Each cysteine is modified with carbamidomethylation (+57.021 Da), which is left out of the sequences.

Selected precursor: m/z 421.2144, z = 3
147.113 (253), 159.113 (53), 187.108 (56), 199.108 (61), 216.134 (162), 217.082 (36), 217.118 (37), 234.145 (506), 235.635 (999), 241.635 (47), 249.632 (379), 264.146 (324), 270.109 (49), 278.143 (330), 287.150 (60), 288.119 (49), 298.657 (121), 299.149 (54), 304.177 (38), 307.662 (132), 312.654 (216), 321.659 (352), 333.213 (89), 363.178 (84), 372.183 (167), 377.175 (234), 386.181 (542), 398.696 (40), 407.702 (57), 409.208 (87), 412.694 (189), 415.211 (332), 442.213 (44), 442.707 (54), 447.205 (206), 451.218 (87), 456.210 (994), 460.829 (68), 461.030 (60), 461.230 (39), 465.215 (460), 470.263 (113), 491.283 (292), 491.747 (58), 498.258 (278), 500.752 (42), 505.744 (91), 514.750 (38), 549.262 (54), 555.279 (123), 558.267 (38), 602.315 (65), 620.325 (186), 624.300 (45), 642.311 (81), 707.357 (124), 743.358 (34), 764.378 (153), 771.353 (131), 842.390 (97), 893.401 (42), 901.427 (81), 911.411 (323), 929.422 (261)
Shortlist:
* FRGHGSEASVSK | 0.99
Molecular formula: C53H84N18O18
Calculated mass: 1260.6211 Da
Precursor mass error: +0.2 ppm
Share of listed intensity explained: 75%
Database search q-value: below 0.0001
Order not shown by the fragments: F1-R2
Peak identities: 147.113 -> y1, 234.145 -> y2, 333.213 -> y3, 491.283 -> y5, 620.325 -> y6, 707.357 -> y7, 764.378 -> y8, 451.218 -> y9²⁺, 304.177 -> b2, 498.258 -> b4, 249.632 -> b4²⁺, 555.279 -> b5, 278.143 -> b5²⁺, 642.311 -> b6, 321.659 -> b6²⁺, 771.353 -> b7, 386.181 -> b7²⁺, 842.390 -> b8, 929.422 -> b9, 465.215 -> b9²⁺, 514.750 -> b10²⁺, 558.267 -> b11²⁺, 216.134 -> y2-H2O, 217.118 -> y2-NH3, 602.315 -> y6-H2O, 442.213 -> y9-H2O²⁺, 442.707 -> y9-NH3²⁺, 287.150 -> b2-NH3, 624.300 -> b6-H2O, 312.654 -> b6-H2O²⁺, 377.175 -> b7-H2O²⁺, 412.694 -> b8-H2O²⁺, 911.411 -> b9-H2O, 456.210 -> b9-H2O²⁺, 505.744 -> b10-H2O²⁺, 549.262 -> b11-H2O²⁺, 470.263 -> a4, 743.358 -> a7, 901.427 -> a9, 415.211 -> precursor-H2O³⁺, 159.113 -> int(SV-CO), 187.108 -> int(SV), 217.082 -> int(SE), 270.109 -> int(SEA-H2O), 288.119 -> int(SEA)

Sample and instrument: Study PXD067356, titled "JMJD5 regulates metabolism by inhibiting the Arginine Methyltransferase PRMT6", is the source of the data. The study's record names Homo sapiens and Mus musculus. Protease: trypsin. These are HCD spectra acquired on Orbitrap Fusion Lumos.